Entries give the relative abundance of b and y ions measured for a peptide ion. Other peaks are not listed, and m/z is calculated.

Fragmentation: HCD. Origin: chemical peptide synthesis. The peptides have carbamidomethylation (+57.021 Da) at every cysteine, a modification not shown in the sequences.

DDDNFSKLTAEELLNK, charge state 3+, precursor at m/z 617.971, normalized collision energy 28
[147.113, 25] (y1);[231.061, 65] (b2);[261.156, 44] (y2);[346.088, 21] (b3);[374.240, 30] (y3);[408.727, 7] (y7^2+);[411.667, 7] (b7^2+);[459.251, 15] (y8^2+);[460.131, 19] (b4);[487.324, 39] (y4)
[518.733, 17] (b9^2+);[579.840, 14] (y10^2+);[607.199, 27] (b5);[616.366, 53] (y5);[623.356, 60] (y11^2+);[683.294, 8] (b12^2+);[694.231, 11] (b6);[696.890, 65] (y12^2+);[745.409, 72] (y6);[753.912, 53] (y13^2+)
[811.425, 100] (y14^2+);[816.446, 81] (y7);[822.326, 11] (b7);[868.939, 10] (y15^2+);[917.494, 43] (y8);[935.411, 19] (b8);[1030.578, 22] (y9);[1036.458, 9] (b9)

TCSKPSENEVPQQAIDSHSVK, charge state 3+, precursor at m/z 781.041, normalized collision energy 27
[147.113, 2] (y1);[262.086, 10] (b2);[477.213, 5] (b4);[517.216, 34] (b9^2+);[557.304, 5] (y5);[566.751, 10] (b10^2+);[605.315, 100] (y11^2+);[654.849, 2] (y12^2+);[672.331, 7] (y6);[778.854, 5] (b14^2+)
[785.415, 10] (y7);[856.452, 15] (y8);[932.955, 10] (y17^2+);[984.511, 10] (y9);[1033.426, 22] (b9);[1040.519, 5] (y19^2+);[1048.471, 2] (b19^2+);[1112.569, 5] (y10);[1132.494, 46] (b10);[1209.622, 56] (y11)

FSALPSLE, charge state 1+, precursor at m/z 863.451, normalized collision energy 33
[148.060, 3] (y1);[235.108, 4] (b2);[261.145, 27] (y2);[306.145, 18] (b3);[348.177, 8] (y3);[419.229, 6] (b4);[445.229, 100] (y4);[558.313, 6] (y5);[603.314, 3] (b6)

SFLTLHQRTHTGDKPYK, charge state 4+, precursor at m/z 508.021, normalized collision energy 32
[147.113, 11] (y1);[235.108, 31] (b2);[310.176, 3] (y2);[404.714, 3] (y7^2+);[407.229, 12] (y3);[489.920, 20] (y12^3+);[523.767, 2] (y9^2+);[527.615, 17] (y13^3+);[535.324, 11] (y4);[541.618, 2] (b14^3+)
[561.297, 48] (y14^3+);[598.992, 100] (y15^3+);[601.817, 5] (y10^2+);[628.323, 2] (b16^3+);[648.015, 11] (y16^3+);[665.847, 15] (y11^2+);[707.372, 5] (y6);[734.376, 23] (y12^2+);[790.918, 12] (y13^2+);[808.420, 6] (y7)
[841.442, 9] (y14^2+)

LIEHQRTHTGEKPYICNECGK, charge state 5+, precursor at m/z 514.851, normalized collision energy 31
[147.113, 59] (y1);[204.134, 57] (y2);[227.175, 39] (b2);[364.165, 100] (y3);[384.144, 11] (y6^2+);[493.208, 50] (y4);[564.294, 57] (b14^3+);[570.744, 24] (y9^2+);[601.988, 24] (b15^3+);[607.250, 63] (y5)
[651.831, 15] (b11^2+);[655.332, 15] (b16^3+);[693.323, 46] (y17^3+);[715.879, 22] (b12^2+);[727.824, 11] (y12^2+);[739.009, 30] (y18^3+);[767.281, 87] (y6);[778.348, 22] (y13^2+);[845.937, 13] (b14^2+);[880.365, 28] (y7)
[1140.481, 22] (y9)

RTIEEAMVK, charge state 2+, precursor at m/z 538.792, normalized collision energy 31
[147.113, 52] (y1);[246.181, 24] (y2);[350.685, 8] (b6^2+);[377.222, 3] (y3);[448.259, 9] (y4);[500.283, 7] (b4);[629.325, 21] (b5);[700.362, 61] (b6);[831.403, 100] (b7);[930.471, 41] (b8)

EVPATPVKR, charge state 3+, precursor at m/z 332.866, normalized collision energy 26
[175.119, 24] (y1);[229.118, 7] (b2);[250.171, 16] (y4^2+);[300.695, 16] (y5^2+);[303.214, 9] (y2);[336.214, 12] (y6^2+);[384.740, 100] (y7^2+);[402.282, 3] (y3);[499.335, 51] (y4);[600.383, 39] (y5)
[671.420, 26] (y6)

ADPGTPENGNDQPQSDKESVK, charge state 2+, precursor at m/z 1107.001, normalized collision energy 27
[333.213, 2] (y3);[442.193, 5] (b5);[590.351, 4] (y5);[792.410, 2] (y7);[886.408, 21] (y16^2+);[936.932, 2] (y17^2+);[1013.969, 100] (y19^2+);[1017.521, 8] (y9);[1068.423, 2] (b11);[1145.580, 4] (y10)
[1196.481, 1] (b12);[1431.671, 2] (y13);[1545.714, 1] (y14);[1771.809, 5] (y16)

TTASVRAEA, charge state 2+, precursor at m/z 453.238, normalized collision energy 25
[203.103, 40] (b2);[352.190, 2] (y7^2+);[361.172, 2] (b4);[402.714, 6] (y8^2+);[408.714, 5] (b8^2+);[446.236, 7] (y4);[545.304, 7] (y5);[616.341, 3] (b6);[632.336, 37] (y6);[703.373, 100] (y7)
[804.421, 7] (y8)

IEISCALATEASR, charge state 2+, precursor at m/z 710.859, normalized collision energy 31
[175.119, 5] (y1);[243.134, 100] (b2);[262.151, 4] (y2);[333.188, 9] (y3);[356.218, 9] (b3);[443.250, 4] (b4);[462.231, 9] (y4);[489.737, 4] (y9^2+);[533.253, 2] (y10^2+);[563.278, 24] (y5)
[634.315, 49] (y6);[674.318, 5] (b6);[747.400, 37] (y7);[818.437, 34] (y8);[978.467, 30] (y9);[1065.499, 67] (y10);[1178.583, 30] (y11);[1307.626, 5] (y12)

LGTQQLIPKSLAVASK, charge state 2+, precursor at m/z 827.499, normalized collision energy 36
[147.113, 17] (y1);[171.113, 13] (b2);[234.145, 35] (y2);[272.160, 11] (b3);[305.182, 19] (y3);[400.219, 17] (b4);[404.250, 17] (y4);[475.287, 18] (y5);[528.278, 23] (b5);[588.372, 4] (y6)
[641.362, 17] (b6);[675.404, 16] (y7);[754.446, 20] (b7);[900.551, 100] (y9);[1013.635, 27] (y10);[1126.719, 12] (y11)

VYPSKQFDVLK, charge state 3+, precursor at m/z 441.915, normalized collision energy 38
[147.113, 100] (y1);[260.197, 52] (y2);[263.139, 15] (b2);[359.265, 24] (y3);[439.261, 7] (y7^2+);[474.292, 25] (y4);[482.777, 5] (y8^2+);[531.303, 11] (y9^2+);[621.361, 36] (y5);[749.419, 39] (y6)
[877.514, 19] (y7);[964.546, 43] (y8);[1061.599, 4] (y9)

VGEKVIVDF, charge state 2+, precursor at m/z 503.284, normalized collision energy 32
[157.097, 11] (b2);[166.086, 100] (y1);[281.113, 50] (y2);[286.140, 6] (b3);[414.235, 29] (b4);[513.303, 36] (b5);[626.387, 65] (b6);[725.456, 24] (b7);[840.483, 18] (b8);[906.493, 11] (y8)

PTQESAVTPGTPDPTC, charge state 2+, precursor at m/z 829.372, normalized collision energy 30
[179.048, 17] (y1);[199.108, 8] (b2);[280.096, 5] (y2);[327.166, 12] (b3);[377.149, 62] (y3);[456.209, 25] (b4);[492.176, 3] (y4);[543.241, 9] (b5);[589.229, 49] (y5);[614.278, 20] (b6)
[690.276, 6] (y6);[713.346, 20] (b7);[814.394, 26] (b8);[844.351, 100] (y8);[945.398, 26] (y9);[1069.516, 6] (b11)